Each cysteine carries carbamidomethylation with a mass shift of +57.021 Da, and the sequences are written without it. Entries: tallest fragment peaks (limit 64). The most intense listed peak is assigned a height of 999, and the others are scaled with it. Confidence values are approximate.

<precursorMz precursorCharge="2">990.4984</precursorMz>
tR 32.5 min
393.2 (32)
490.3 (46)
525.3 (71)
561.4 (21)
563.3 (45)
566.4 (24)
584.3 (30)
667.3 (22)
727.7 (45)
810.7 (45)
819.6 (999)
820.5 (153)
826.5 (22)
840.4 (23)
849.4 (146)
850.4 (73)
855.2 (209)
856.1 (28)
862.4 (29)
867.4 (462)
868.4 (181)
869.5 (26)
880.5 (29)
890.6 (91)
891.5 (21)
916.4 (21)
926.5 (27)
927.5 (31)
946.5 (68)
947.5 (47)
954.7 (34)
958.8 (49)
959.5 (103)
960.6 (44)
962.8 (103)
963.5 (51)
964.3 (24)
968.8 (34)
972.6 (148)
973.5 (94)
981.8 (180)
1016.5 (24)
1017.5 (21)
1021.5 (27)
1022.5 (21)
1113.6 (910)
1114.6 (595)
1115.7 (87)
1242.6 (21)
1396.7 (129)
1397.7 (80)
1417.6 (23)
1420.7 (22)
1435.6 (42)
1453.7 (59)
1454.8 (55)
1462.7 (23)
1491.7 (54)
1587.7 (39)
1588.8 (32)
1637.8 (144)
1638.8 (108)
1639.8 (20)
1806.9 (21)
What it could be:
1. TAVAPSGPGEPGPPSDAVFAR	99%
Molecular formula: C87H134N24O29
Calculated mass: 1978.9749 Da
Precursor error: +3.7 ppm
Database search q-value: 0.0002
Order not fixed by the main ion series: T1-V3, P5-S6, P8-G9, P14-D16, A17-V18, F19-R21
What each peak is:
393.2 (32) y(3)
490.3 (46) ?
525.3 (71) ?
561.4 (21) ?
563.3 (45) y(5)
566.4 (24) b(7)-H2O
584.3 (30) b(7)
667.3 (22) ?
727.7 (45) ?
810.7 (45) ?
819.6 (999) y(17)++
820.5 (153) ?
826.5 (22) ?
840.4 (23) ?
849.4 (146) b(10)-H2O
850.4 (73) b(10)-H2O isotope
855.2 (209) y(18)++
856.1 (28) ?
862.4 (29) y(8)
867.4 (462) b(10)
868.4 (181) b(10) isotope
869.5 (26) ?
880.5 (29) ?
890.6 (91) ?
891.5 (21) ?
916.4 (21) ?
926.5 (27) ?
927.5 (31) ?
946.5 (68) b(11)-H2O
947.5 (47) ?
954.7 (34) ?
958.8 (49) ?
959.5 (103) y(9)
960.6 (44) y(9) isotope
962.8 (103) ?
963.5 (51) ?
964.3 (24) ?
968.8 (34) ?
972.6 (148) ?
973.5 (94) ?
981.8 (180) p-H2O++
1016.5 (24) y(10)
1017.5 (21) ?
1021.5 (27) b(12)
1022.5 (21) b(12) isotope
1113.6 (910) y(11)
1114.6 (595) y(11) isotope
1115.7 (87) ?
1242.6 (21) y(12)
1396.7 (129) y(14)
1397.7 (80) y(14) isotope
1417.6 (23) b(16)
1420.7 (22) ?
1435.6 (42) ?
1453.7 (59) y(15)
1454.8 (55) y(15) isotope
1462.7 (23) ?
1491.7 (54) ?
1587.7 (39) b(18)
1588.8 (32) b(18) isotope
1637.8 (144) y(17)
1638.8 (108) y(17) isotope
1639.8 (20) ?
1806.9 (21) ?

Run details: Experimental condition: run type: standard; material: synthetic tryptic peptide pool. The instrument was Orbitrap Fusion ETD, and the fragmentation method was CID. Fragment tolerance: 0.5 m/z. Origin: chemical peptide synthesis.